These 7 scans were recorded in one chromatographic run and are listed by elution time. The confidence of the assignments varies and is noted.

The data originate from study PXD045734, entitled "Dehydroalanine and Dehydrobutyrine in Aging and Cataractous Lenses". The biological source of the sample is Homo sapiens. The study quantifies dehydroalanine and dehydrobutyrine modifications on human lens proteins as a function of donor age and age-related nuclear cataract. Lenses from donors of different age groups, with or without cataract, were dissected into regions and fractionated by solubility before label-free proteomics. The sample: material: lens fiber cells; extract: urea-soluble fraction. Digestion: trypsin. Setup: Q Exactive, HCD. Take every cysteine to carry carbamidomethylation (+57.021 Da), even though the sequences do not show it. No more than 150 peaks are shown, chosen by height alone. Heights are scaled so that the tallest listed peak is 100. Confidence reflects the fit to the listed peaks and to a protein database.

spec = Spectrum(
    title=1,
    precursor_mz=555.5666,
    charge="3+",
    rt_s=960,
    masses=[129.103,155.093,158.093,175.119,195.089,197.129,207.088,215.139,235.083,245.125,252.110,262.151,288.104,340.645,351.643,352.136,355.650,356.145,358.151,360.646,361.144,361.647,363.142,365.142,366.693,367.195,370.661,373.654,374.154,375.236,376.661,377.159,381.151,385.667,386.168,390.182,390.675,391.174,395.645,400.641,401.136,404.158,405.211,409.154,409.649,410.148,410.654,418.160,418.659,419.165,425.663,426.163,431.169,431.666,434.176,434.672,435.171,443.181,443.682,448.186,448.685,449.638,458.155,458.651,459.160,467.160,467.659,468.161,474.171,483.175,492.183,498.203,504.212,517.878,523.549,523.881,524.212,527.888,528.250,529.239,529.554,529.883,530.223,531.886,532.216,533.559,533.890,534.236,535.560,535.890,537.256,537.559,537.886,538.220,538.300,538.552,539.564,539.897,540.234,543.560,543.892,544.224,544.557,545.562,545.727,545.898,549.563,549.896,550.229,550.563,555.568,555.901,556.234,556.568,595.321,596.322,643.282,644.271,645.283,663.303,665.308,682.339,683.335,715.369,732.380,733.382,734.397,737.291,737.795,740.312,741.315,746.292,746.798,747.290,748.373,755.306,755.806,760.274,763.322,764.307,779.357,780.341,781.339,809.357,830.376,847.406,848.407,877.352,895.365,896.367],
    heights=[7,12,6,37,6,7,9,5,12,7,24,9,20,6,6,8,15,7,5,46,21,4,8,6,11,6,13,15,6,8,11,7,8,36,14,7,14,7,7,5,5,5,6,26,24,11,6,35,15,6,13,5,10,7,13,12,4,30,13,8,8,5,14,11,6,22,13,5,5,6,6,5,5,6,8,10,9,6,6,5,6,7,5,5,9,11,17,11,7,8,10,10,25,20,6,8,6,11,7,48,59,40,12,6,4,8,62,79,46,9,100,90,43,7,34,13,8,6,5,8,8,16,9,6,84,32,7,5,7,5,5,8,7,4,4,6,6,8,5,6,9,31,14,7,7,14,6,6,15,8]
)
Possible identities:
#1 HNERQDDHGYISR with a calcium ion in place of two protons (+37.947 Da); the site is not settled - 0.90
Taxon: Homo sapiens
Fragment ions: 175.119 = y1, 262.151 = y2, 375.236 = y3, 538.300 = y4, 595.321 = y5, 732.380 = y6, 366.693 = y6(2+), 443.181 = y7(2+), 252.110 = b2, 381.151 = b3, 537.256 = b4, 665.308 = b5, 780.341 = b6, 390.675 = b6(2+), 467.160 = b7(2+), 158.093 = y1-17, 245.125 = y2-17, 434.176 = y7-18(2+), 492.183 = y8-17(2+), 755.306 = y12-18(2+), 235.083 = b2-17, 363.142 = b3-18, 458.155 = b7-18(2+), 458.651 = b7-17(2+), 549.563 = parent-18(3+), 549.896 = parent-17(3+), 555.568 = parent(3+), 195.089 = HG internal, 358.151 = HGY internal, 528.250 = NERQ internal, 529.239 = ERQD internal, 367.195 = y6(2+) isotope, 391.174 = b6(2+) isotope, 443.682 = y7(2+) isotope, 467.659 = b7(2+) isotope, 468.161 = b7(2+) 2nd isotope, 550.229 = parent-17(3+) isotope, 550.563 = parent-17(3+) 2nd isotope, 555.901 = parent(3+) isotope, 556.234 = parent(3+) 2nd isotope, 556.568 = parent(3+) 3rd isotope, 596.322 = y5 isotope, 733.382 = y6 isotope, 755.806 = y12-18(2+) isotope, 781.339 = b6 isotope

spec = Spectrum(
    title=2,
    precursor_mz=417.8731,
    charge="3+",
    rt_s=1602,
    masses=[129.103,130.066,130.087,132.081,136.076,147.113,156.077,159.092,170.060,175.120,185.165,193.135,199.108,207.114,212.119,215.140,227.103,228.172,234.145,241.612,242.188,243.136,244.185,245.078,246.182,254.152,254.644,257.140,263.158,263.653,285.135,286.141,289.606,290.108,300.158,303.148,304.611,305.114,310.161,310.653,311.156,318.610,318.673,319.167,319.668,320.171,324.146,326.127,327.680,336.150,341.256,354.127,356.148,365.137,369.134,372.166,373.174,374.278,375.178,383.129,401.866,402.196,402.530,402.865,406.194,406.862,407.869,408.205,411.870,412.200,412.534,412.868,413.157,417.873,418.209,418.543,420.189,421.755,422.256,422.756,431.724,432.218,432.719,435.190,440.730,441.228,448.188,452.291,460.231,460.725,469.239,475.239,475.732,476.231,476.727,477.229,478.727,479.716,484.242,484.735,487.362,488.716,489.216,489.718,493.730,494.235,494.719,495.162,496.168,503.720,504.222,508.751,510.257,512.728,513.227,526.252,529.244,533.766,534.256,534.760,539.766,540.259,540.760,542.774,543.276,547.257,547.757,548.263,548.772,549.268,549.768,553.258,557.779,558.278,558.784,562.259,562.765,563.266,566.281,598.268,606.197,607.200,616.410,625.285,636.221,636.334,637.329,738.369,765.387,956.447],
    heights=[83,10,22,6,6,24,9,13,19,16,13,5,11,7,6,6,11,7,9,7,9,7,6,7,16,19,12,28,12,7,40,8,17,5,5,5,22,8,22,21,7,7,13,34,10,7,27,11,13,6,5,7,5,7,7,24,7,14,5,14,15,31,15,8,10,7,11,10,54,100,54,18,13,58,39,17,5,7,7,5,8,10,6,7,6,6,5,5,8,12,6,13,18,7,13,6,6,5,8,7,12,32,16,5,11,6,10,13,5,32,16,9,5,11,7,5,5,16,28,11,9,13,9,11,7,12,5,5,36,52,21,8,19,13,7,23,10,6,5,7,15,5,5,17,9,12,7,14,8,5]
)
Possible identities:
#1 HFSPEELKVK with a calcium ion in place of two protons (+37.947 Da) (unlocalised) - 0.90
Taxon: Homo sapiens
Fragment ions: 147.113 = y1, 246.182 = y2, 374.278 = y3, 487.362 = y4, 244.185 = y4(2+), 616.410 = y5, 440.730 = y7(2+), 484.242 = y8(2+), 557.779 = y9(2+), 285.135 = b2, 372.166 = b3, 318.610 = b5(2+), 383.129 = b6(2+), 503.720 = b8(2+), 553.258 = b9(2+), 129.103 = y1-18, 130.087 = y1-17, 228.172 = y2-18, 765.387 = y6-18, 431.724 = y7-18(2+), 432.218 = y7-17(2+), 475.239 = y8-18(2+), 475.732 = y8-17(2+), 548.772 = y9-18(2+), 549.268 = y9-17(2+), 494.719 = b8-18(2+), 257.140 = a2, 411.870 = parent-18(3+), 412.200 = parent-17(3+), 417.873 = parent(3+), 341.256 = LKV internal, 286.141 = b2 isotope, 412.534 = parent-17(3+) isotope, 412.868 = parent-17(3+) 2nd isotope, 418.209 = parent(3+) isotope, 418.543 = parent(3+) 2nd isotope, 432.719 = y7-17(2+) isotope, 441.228 = y7(2+) isotope, 476.231 = y8-17(2+) isotope, 504.222 = b8(2+) isotope, 549.768 = y9-17(2+) isotope, 558.278 = y9(2+) isotope, 558.784 = y9(2+) 2nd isotope

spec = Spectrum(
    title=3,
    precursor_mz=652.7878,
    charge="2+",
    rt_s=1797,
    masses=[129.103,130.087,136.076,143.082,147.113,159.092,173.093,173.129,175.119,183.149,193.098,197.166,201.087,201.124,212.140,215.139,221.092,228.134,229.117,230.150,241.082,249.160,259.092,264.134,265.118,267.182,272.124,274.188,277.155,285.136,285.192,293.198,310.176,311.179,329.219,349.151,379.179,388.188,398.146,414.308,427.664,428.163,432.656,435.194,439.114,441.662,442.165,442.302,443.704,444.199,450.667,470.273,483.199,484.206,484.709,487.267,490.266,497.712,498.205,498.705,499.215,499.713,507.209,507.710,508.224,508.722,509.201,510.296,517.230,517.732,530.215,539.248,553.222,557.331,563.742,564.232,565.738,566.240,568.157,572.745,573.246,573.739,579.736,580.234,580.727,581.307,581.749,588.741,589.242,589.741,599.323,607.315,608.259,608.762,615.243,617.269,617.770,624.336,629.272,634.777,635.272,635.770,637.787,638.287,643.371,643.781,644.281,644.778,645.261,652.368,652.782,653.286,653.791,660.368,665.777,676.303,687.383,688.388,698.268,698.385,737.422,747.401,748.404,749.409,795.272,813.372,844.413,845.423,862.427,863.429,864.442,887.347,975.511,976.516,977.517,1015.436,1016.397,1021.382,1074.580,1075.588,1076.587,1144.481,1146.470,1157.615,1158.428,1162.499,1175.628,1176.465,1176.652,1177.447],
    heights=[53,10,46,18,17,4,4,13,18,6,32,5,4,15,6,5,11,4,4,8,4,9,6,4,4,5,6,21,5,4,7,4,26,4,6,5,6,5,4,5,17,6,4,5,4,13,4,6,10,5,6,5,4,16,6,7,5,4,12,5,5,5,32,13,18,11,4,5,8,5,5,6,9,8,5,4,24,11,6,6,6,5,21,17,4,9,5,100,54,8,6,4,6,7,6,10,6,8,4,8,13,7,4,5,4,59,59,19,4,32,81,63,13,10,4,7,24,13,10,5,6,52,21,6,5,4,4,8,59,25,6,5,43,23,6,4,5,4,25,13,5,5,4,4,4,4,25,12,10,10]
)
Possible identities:
#1 AAEEEINSLYK with a calcium ion in place of two protons (+37.947 Da) (unlocalised) - 0.90
Taxon: Homo sapiens
Fragment ions: 147.113 = y1, 310.176 = y2, 510.296 = y4, 624.336 = y5, 737.422 = y6, 517.230 = y8(2+), 1162.499 = y9, 581.749 = y9(2+), 617.269 = y10(2+), 143.082 = b2, 272.124 = b3, 568.157 = b5, 129.103 = y1-18, 130.087 = y1-17, 607.315 = y5-17, 443.704 = y7-18(2+), 444.199 = y7-17(2+), 1015.436 = y8-18, 508.224 = y8-18(2+), 1144.481 = y9-18, 572.745 = y9-18(2+), 608.259 = y10-18(2+), 608.762 = y10-17(2+), 643.781 = parent-18(2+), 136.076 = imm. Y, 311.179 = y2 isotope, 508.722 = y8-18(2+) isotope, 517.732 = y8(2+) isotope, 573.246 = y9-18(2+) isotope, 617.770 = y10(2+) isotope, 644.281 = parent-18(2+) isotope, 644.778 = parent-18(2+) 2nd isotope

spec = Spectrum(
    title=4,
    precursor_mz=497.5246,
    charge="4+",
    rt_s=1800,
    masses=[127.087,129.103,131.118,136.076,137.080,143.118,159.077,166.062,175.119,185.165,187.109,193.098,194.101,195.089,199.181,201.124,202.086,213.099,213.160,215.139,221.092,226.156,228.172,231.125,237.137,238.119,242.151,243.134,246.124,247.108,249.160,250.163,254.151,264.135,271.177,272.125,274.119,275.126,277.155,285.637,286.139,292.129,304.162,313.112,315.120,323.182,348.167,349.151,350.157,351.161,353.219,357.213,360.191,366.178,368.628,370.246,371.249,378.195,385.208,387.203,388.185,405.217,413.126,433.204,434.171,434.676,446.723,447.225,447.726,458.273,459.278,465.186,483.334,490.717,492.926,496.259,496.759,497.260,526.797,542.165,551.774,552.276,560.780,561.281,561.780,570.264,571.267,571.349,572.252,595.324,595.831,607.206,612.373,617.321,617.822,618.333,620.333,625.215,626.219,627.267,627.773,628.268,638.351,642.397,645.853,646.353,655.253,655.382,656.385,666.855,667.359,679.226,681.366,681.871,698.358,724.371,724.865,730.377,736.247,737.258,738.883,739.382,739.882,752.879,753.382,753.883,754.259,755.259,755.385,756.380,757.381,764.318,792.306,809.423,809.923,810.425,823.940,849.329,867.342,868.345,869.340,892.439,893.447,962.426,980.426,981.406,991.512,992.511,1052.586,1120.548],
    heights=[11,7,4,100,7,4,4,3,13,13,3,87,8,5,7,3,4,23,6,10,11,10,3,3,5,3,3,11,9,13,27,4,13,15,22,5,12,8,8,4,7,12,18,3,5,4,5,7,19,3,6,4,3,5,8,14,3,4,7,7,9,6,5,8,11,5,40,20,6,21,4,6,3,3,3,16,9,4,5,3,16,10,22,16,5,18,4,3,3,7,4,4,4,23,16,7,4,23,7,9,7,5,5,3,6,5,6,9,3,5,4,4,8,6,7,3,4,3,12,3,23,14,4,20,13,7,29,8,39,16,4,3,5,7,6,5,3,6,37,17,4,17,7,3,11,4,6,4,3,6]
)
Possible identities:
#1 VK[+43.0058]VLGDVIEVHGKHEER - 0.55
#2 [+43.0058]-VKVLGDVIEVHGKHEER - 0.35
#3 anything else - 0.10
The site of the modification is ambiguous.
Taxon: Homo sapiens
Fragment ions (top candidate): 175.119 = y1, 304.162 = y2, 433.204 = y3, 570.264 = y4, 285.637 = y4(2+), 698.358 = y5, 755.385 = y6, 378.195 = y6(2+), 892.439 = y7, 446.723 = y7(2+), 991.512 = y8, 1120.548 = y9, 560.780 = y9(2+), 617.321 = y10(2+), 666.855 = y11(2+), 724.371 = y12(2+), 752.879 = y13(2+), 809.423 = y14(2+), 405.217 = y14(4+), 271.177 = b2, 370.246 = b3, 483.334 = b4, 655.382 = b6, 551.774 = y9-18(2+), 254.151 = b2-17, 127.087 = b2-18(2+), 353.219 = b3-17, 638.351 = b6-17, 272.125 = GDV internal, 286.139 = LGD internal, 323.182 = HGK internal, 348.167 = EVH-18 internal, 366.178 = EVH internal, 385.208 = VLGD internal, 371.249 = b3 isotope, 447.225 = y7(2+) isotope, 447.726 = y7(2+) 2nd isotope, 552.276 = y9-18(2+) isotope, 561.281 = y9(2+) isotope, 561.780 = y9(2+) 2nd isotope, 571.267 = y4 isotope, 617.822 = y10(2+) isotope, 656.385 = b6 isotope, 667.359 = y11(2+) isotope, 753.382 = y13(2+) isotope, 753.883 = y13(2+) 2nd isotope, 809.923 = y14(2+) isotope, 810.425 = y14(2+) 2nd isotope, 893.447 = y7 isotope, 992.511 = y8 isotope

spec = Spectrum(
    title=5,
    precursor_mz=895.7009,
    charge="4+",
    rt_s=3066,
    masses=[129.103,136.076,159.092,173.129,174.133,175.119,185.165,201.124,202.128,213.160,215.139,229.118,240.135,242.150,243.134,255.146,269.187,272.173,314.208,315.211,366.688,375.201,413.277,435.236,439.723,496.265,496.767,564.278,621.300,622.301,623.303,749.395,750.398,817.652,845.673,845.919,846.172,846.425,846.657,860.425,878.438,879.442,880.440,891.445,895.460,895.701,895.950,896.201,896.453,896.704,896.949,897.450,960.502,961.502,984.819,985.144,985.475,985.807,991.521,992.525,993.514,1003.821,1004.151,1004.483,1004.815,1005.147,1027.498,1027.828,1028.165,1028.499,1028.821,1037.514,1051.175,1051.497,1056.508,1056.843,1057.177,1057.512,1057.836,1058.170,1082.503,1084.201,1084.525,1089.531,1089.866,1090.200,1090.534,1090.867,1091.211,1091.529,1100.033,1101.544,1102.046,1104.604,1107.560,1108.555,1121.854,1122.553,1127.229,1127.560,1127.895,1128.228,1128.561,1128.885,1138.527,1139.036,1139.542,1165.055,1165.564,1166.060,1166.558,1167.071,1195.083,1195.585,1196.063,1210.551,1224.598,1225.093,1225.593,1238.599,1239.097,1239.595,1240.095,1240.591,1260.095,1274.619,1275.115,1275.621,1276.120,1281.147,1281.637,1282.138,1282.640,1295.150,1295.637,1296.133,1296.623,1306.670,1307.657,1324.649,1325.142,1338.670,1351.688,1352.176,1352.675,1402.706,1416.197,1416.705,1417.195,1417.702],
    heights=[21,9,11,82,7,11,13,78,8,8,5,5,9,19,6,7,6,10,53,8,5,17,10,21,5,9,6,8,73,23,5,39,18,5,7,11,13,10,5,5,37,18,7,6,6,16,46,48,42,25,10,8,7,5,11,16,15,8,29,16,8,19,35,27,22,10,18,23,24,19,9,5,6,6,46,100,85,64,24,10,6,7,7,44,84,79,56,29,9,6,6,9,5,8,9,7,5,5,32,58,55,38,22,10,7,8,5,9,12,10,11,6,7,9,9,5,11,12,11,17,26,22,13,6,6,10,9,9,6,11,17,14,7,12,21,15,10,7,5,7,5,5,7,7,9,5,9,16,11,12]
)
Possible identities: unknown

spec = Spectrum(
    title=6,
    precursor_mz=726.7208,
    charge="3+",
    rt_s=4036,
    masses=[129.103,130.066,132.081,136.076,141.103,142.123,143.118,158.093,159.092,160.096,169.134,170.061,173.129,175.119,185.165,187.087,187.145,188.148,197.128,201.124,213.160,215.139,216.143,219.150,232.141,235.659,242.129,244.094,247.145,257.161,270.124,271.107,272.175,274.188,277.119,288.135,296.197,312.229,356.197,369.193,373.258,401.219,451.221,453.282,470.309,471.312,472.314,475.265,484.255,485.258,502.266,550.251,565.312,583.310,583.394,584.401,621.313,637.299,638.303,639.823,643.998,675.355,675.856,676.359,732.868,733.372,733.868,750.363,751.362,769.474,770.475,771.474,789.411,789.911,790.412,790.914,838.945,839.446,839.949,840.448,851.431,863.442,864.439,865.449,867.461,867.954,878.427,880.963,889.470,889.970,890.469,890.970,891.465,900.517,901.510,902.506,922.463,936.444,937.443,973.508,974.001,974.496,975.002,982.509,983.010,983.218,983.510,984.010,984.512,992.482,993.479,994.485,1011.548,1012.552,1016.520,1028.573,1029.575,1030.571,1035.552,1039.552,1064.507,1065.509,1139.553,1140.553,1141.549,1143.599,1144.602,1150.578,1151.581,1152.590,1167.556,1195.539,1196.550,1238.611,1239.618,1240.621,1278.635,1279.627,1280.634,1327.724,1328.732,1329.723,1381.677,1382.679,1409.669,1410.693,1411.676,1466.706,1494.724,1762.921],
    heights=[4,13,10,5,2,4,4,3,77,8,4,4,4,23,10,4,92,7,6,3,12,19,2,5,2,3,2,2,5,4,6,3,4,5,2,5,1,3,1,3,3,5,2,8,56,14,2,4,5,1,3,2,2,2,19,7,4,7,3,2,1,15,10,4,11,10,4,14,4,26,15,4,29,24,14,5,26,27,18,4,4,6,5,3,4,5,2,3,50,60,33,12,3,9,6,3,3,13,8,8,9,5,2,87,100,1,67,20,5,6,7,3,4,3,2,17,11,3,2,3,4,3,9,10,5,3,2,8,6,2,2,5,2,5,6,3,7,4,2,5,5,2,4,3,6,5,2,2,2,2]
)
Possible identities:
#1 TLWTVLDAIDQMWLPVVR plus a sodium ion in place of a proton (+21.982 Da), site not determined - 0.90
Fragment ions: 175.119 = y1, 274.188 = y2, 373.258 = y3, 470.309 = y4, 235.659 = y4(2+), 583.394 = y5, 769.474 = y6, 900.517 = y7, 1028.573 = y8, 1143.599 = y9, 1327.724 = y11, 732.868 = y12(2+), 789.411 = y13(2+), 838.945 = y14(2+), 889.470 = y15(2+), 982.509 = y16(2+), 215.139 = b2, 401.219 = b3, 502.266 = b4, 851.431 = b7, 922.463 = b8, 1035.552 = b9, 1150.578 = b10, 1278.635 = b11, 1409.669 = b12, 158.093 = y1-17, 257.161 = y2-17, 453.282 = y4-17, 1011.548 = y8-17, 880.963 = y15-17(2+), 973.508 = y16-18(2+), 197.128 = b2-18, 484.255 = b4-18, 187.145 = a2, 1381.677 = a12, 173.129 = TV-28 internal, 185.165 = VL-28 internal, 201.124 = TV internal, 213.160 = VL internal, 244.094 = DQ internal, 270.124 = WT-18 internal, 288.135 = WT internal, 296.197 = PVV internal, 451.221 = TVLD[+21.9819] internal, 159.092 = imm. W, 160.096 = imm. W isotope, 188.148 = a2 isotope, 216.143 = b2 isotope, 471.312 = y4 isotope, 472.314 = y4 2nd isotope, 485.258 = b4-18 isotope, 584.401 = y5 isotope, 733.372 = y12(2+) isotope, 733.868 = y12(2+) 2nd isotope, 770.475 = y6 isotope, 771.474 = y6 2nd isotope, 789.911 = y13(2+) isotope, 790.412 = y13(2+) 2nd isotope, 790.914 = y13(2+) 3rd isotope, 839.446 = y14(2+) isotope, 839.949 = y14(2+) 2nd isotope, 840.448 = y14(2+) 3rd isotope, 889.970 = y15(2+) isotope, 890.469 = y15(2+) 2nd isotope, 890.970 = y15(2+) 3rd isotope, 974.001 = y16-18(2+) isotope, 974.496 = y16-18(2+) 2nd isotope, 975.002 = y16-18(2+) 3rd isotope, 983.010 = y16(2+) isotope, 983.510 = y16(2+) 2nd isotope, 984.010 = y16(2+) 3rd isotope, 1012.552 = y8-17 isotope, 1029.575 = y8 isotope, 1030.571 = y8 2nd isotope, 1144.602 = y9 isotope, 1151.581 = b10 isotope, 1152.590 = b10 2nd isotope, 1279.627 = b11 isotope, 1280.634 = b11 2nd isotope, 1328.732 = y11 isotope, 1382.679 = a12 isotope

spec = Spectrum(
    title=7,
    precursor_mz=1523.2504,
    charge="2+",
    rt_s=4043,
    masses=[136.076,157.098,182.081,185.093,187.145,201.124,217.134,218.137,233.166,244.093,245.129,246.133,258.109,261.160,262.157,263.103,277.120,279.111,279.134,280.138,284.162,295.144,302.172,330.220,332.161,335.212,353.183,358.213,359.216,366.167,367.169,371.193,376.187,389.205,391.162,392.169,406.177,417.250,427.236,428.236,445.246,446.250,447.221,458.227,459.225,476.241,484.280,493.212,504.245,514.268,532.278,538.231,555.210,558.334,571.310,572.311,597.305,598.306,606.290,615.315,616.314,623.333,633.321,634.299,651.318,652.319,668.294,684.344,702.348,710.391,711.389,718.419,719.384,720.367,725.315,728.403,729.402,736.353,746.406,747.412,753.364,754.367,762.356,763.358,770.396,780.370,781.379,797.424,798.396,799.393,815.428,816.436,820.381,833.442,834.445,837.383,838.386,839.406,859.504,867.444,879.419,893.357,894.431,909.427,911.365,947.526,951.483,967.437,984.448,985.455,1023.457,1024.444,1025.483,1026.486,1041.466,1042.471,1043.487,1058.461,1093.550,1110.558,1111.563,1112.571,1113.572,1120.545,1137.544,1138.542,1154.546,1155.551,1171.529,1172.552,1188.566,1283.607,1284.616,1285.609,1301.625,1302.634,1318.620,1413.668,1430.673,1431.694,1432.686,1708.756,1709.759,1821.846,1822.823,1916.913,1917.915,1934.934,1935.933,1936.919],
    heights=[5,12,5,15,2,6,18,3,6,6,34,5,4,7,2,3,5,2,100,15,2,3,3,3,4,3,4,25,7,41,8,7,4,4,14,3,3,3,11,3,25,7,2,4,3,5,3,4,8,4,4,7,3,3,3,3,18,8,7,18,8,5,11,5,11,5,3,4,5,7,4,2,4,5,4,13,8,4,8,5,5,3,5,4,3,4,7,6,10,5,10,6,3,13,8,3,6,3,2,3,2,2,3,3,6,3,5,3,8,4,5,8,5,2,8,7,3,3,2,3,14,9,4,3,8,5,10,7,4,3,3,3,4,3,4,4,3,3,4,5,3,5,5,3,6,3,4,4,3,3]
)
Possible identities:
#1 LFDQFFGEGLFEYDLLPFLSSTISPY - 0.99
Taxon: Homo sapiens
Fragment ions: 182.081 = y1, 279.134 = y2, 366.167 = y3, 867.444 = y8, 1111.563 = y10, 261.160 = b2, 376.187 = b3, 504.245 = b4, 651.318 = b5, 798.396 = b6, 984.448 = b8, 1041.466 = b9, 1154.546 = b10, 1301.625 = b11, 1430.673 = b12, 1708.756 = b14, 1821.846 = b15, 1934.934 = b16, 736.353 = y7-18, 1093.550 = y10-18, 634.299 = b5-17, 780.370 = b6-18, 837.383 = b7-18, 838.386 = b7-17, 967.437 = b8-17, 1023.457 = b9-18, 1024.444 = b9-17, 1137.544 = b10-17, 1283.607 = b11-18, 1284.616 = b11-17, 1916.913 = b16-18, 233.166 = a2, 244.093 = GEG internal, 284.162 = STI-18 internal, 302.172 = STI internal, 358.213 = LPF internal, 389.205 = LSST internal, 391.162 = FDQ internal, 445.246 = PFLS internal, 447.221 = EGLF internal, 532.278 = PFLSS internal, 538.231 = FDQF internal, 555.210 = FEYD internal, 633.321 = PFLSST internal, 136.076 = imm. Y, 280.138 = y2 isotope, 359.216 = LPF internal isotope, 367.169 = y3 isotope, 392.169 = FDQ internal isotope, 446.250 = PFLS internal isotope, 652.319 = b5 isotope, 799.393 = b6 isotope, 985.455 = b8 isotope, 1042.471 = b9 isotope, 1112.571 = y10 isotope, 1113.572 = y10 2nd isotope, 1138.542 = b10-17 isotope, 1155.551 = b10 isotope, 1285.609 = b11-17 isotope, 1302.634 = b11 isotope, 1709.759 = b14 isotope, 1917.915 = b16-18 isotope, 1935.933 = b16 isotope